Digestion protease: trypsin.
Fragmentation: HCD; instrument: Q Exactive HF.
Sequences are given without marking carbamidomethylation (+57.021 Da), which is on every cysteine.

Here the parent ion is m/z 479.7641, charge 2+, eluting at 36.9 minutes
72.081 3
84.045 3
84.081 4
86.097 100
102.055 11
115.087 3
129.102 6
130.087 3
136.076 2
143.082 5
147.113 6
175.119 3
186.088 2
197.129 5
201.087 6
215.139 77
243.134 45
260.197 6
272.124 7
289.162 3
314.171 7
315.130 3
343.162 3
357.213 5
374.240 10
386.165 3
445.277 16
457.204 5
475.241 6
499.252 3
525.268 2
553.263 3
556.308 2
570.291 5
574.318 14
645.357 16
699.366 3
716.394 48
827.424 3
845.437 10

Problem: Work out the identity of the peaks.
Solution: 147.11 = y1; 260.20 = y2; 374.24 = y3; 445.28 = y4; 574.32 = y5; 645.36 = y6; 716.39 = y7; 845.44 = y8; 243.13 = b2; 314.17 = b3; 129.10 = y1-H2O; 130.09 = y1-NH3; 357.21 = y3-NH3; 556.31 = y5-H2O; 699.37 = y7-NH3; 827.42 = y8-H2O; 215.14 = a2; 115.09 = AA-CO internal; 143.08 = AA internal; 186.09 = AN internal; 201.09 = EA internal; 272.12 = EAA internal; 315.13 = EAN internal; 343.16 = AAEA internal; 386.17 = AEAN internal; 84.05 = immonium E-H2O; 84.08 = immonium K-NH3; 86.10 = immonium L/I; 102.06 = immonium E

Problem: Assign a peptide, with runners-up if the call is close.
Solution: LEAAEANLK - near certain